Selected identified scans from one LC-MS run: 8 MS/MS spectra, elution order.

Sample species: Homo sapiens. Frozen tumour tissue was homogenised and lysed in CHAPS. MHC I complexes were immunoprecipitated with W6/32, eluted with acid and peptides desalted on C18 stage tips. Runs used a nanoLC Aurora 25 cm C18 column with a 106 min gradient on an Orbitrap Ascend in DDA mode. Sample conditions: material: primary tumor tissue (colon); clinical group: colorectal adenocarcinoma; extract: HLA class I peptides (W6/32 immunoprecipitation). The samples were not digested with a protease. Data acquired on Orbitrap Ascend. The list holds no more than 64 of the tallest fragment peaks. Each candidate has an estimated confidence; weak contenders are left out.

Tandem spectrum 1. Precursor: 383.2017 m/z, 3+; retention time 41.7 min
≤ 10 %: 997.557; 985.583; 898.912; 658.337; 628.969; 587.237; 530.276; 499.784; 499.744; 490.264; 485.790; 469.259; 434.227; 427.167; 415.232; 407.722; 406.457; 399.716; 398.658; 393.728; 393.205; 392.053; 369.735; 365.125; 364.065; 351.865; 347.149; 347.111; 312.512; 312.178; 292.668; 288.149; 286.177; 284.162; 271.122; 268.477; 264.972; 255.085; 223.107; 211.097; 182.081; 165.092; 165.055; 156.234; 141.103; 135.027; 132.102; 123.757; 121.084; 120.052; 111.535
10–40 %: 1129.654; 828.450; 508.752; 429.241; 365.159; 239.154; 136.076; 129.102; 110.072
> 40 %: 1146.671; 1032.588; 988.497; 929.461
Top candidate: MRLEQRDSL [secure, 99%]
Fragment matches:
m/z 132.102: y1
m/z 271.122: b2-NH3
m/z 288.149: b2
m/z 407.722: b6^2+
m/z 490.264: y4
m/z 499.744: b8-H2O^2+
m/z 508.752: b8^2+
m/z 530.276: b4
m/z 658.337: b5
m/z 929.461: b7

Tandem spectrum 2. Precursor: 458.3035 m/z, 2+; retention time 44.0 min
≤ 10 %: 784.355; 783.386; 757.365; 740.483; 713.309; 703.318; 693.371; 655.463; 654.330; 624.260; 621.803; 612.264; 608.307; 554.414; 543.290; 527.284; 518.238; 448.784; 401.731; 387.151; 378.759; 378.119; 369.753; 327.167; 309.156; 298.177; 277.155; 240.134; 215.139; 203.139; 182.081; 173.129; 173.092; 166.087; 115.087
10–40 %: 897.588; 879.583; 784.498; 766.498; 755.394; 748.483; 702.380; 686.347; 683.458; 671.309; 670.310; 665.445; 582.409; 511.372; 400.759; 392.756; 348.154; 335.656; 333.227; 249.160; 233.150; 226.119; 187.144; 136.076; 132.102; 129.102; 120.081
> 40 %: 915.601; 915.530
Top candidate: RKIIATTL [probable, 95%]
Fragment matches:
m/z 132.102: y1
m/z 215.139: y2-H2O
m/z 233.150: y2
m/z 333.227: b6-H2O^2+
m/z 392.756: b7^2+
m/z 511.372: b4
m/z 554.414: a5
m/z 582.409: b5
m/z 655.463: a6
m/z 665.445: b6-H2O
m/z 683.458: b6
m/z 766.498: b7-H2O
m/z 784.498: b7
m/z 915.601: p

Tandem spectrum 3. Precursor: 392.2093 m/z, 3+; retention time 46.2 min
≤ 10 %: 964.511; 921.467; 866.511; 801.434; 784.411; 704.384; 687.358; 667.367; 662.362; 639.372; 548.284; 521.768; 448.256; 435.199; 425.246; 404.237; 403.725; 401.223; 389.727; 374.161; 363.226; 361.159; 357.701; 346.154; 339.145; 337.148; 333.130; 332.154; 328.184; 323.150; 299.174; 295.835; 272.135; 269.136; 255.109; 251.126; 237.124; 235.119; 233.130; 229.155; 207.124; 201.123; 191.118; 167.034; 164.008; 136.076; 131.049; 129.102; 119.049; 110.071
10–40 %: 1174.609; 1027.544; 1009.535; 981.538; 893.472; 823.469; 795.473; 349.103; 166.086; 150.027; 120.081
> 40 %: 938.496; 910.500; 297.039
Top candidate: DRYLRPHAF [secure, 99%]
Fragment matches:
m/z 110.071: imm(H)
m/z 120.081: imm(F)
m/z 136.076: imm(Y)
m/z 166.086: y1
m/z 237.124: y2
m/z 255.109: b2-NH3
m/z 272.135: b2
m/z 401.223: b6^2+
m/z 435.199: b3
m/z 548.284: b4
m/z 687.358: b5-NH3
m/z 704.384: b5
m/z 784.411: b6-NH3
m/z 801.434: b6
m/z 910.500: a7
m/z 921.467: b7-NH3
m/z 938.496: b7
m/z 981.538: a8
m/z 1009.535: b8
m/z 1174.609: p

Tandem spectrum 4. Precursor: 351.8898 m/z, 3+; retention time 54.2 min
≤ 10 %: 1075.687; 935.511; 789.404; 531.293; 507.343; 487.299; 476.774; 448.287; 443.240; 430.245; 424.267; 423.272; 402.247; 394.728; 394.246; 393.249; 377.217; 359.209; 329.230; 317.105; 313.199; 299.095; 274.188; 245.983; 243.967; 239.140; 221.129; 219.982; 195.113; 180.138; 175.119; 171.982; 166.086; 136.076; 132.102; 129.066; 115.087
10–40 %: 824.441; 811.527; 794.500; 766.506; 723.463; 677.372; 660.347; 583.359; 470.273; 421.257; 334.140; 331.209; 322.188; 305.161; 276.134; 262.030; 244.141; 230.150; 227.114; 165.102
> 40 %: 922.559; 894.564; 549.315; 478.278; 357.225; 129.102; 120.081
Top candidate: SRLPLRAQI [secure, 99%]
Fragment matches:
m/z 132.102: y1
m/z 227.114: b2-NH3
m/z 244.141: b2
m/z 329.230: a3
m/z 357.225: b3
m/z 470.273: y4-NH3
m/z 487.299: y4
m/z 583.359: y5-NH3
m/z 723.463: b6
m/z 766.506: a7
m/z 794.500: b7
m/z 894.564: a8
m/z 922.559: b8
Probably co-isolated: TKFQAGVRF/3 at m/z 351.87, with y1 166.086, b2 230.150, y2 322.188, b3 377.217, y3 421.257, y4 478.278, y5 549.315, y6 677.372, y7 824.441

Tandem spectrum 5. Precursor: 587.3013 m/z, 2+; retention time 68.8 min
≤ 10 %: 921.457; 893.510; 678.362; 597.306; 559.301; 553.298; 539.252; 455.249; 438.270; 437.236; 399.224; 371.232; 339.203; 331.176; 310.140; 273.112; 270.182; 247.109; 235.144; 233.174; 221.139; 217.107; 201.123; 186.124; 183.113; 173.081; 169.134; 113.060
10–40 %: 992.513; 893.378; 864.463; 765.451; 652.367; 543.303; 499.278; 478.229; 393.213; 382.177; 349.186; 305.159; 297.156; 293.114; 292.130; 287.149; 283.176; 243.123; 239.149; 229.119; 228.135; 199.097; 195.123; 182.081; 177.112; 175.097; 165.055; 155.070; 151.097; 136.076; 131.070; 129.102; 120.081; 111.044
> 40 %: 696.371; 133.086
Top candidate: SKAFYVPAQY [probable, 90%]
Fragment matches:
m/z 120.081: imm(F)
m/z 136.076: imm(Y)
m/z 182.081: y1
m/z 292.130: y2-H2O
m/z 293.114: y2-NH3
m/z 297.156: int PAQ
m/z 310.140: y2
m/z 382.177: int AFY
m/z 478.229: y4
m/z 597.306: b5
m/z 678.362: b6-H2O
m/z 696.371: b6
m/z 864.463: b8
m/z 992.513: b9

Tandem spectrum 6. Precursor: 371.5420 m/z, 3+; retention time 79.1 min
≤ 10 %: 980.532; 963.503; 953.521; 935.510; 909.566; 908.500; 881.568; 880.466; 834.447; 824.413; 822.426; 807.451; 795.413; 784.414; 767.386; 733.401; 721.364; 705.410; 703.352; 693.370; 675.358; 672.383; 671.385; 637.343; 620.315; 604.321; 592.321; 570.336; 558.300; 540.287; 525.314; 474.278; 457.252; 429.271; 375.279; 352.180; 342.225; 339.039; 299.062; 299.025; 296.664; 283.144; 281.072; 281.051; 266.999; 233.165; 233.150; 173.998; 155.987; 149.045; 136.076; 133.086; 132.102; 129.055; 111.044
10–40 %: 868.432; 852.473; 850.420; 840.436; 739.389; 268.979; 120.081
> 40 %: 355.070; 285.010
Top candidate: RGKDYFLTI [probable, 90%]
Fragment matches:
m/z 120.081: imm(F)
m/z 132.102: y1
m/z 136.076: imm(Y)
m/z 233.150: y2
m/z 342.225: b3
m/z 457.252: b4
m/z 592.321: a5
m/z 620.315: b5
m/z 739.389: a6
m/z 767.386: b6
m/z 852.473: a7
m/z 880.466: b7
m/z 963.503: b8-H2O

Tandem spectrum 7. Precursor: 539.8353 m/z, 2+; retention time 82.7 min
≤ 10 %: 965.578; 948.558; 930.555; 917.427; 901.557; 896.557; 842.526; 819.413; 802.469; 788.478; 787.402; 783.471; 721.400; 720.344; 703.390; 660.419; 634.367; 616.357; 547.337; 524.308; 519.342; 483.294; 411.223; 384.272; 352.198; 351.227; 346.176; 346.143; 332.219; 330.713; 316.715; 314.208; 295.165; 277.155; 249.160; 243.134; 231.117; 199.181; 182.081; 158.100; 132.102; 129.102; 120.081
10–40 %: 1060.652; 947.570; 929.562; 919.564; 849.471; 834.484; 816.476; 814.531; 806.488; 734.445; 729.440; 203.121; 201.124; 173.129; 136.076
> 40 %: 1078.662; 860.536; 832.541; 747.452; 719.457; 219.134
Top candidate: RKVYSILSL [secure, 99%]
Fragment matches:
m/z 132.102: y1
m/z 136.076: imm(Y)
m/z 201.124: y2-H2O
m/z 219.134: y2
m/z 314.208: y3-H2O
m/z 332.219: y3
m/z 384.272: b3
m/z 519.342: a4
m/z 547.337: b4
m/z 616.357: b5-H2O
m/z 634.367: b5
m/z 719.457: a6
m/z 729.440: b6-H2O
m/z 747.452: b6
m/z 832.541: a7
m/z 842.526: b7-H2O
m/z 860.536: b7
m/z 929.562: b8-H2O
m/z 947.570: b8
m/z 1078.662: p
Probably co-isolated: MVDPLLTKY/2 at m/z 540.29, with y1 182.081, b2 231.117, b3 346.143, y3 411.223, y4 524.308, y6 734.445, y7 849.471

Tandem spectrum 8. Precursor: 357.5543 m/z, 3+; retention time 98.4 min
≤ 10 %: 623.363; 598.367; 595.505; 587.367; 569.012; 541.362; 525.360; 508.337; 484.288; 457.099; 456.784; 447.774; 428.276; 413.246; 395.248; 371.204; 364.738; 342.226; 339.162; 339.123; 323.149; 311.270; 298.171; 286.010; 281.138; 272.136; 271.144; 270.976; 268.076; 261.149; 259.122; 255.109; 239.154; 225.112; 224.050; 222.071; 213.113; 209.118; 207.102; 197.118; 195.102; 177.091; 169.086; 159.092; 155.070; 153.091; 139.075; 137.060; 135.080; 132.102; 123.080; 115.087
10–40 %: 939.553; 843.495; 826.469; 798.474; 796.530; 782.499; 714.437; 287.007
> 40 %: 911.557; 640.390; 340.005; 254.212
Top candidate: DRVIRWIL [secure, 99%]
Fragment matches:
m/z 132.102: y1
m/z 159.092: imm(W)
m/z 255.109: b2-NH3
m/z 272.136: b2
m/z 371.204: b3
m/z 484.288: b4
m/z 525.360: int RVIR
m/z 587.367: y4
m/z 623.363: b5-NH3
m/z 640.390: b5
m/z 782.499: y6-NH3
m/z 798.474: a6
m/z 826.469: b6
m/z 911.557: a7
m/z 939.553: b7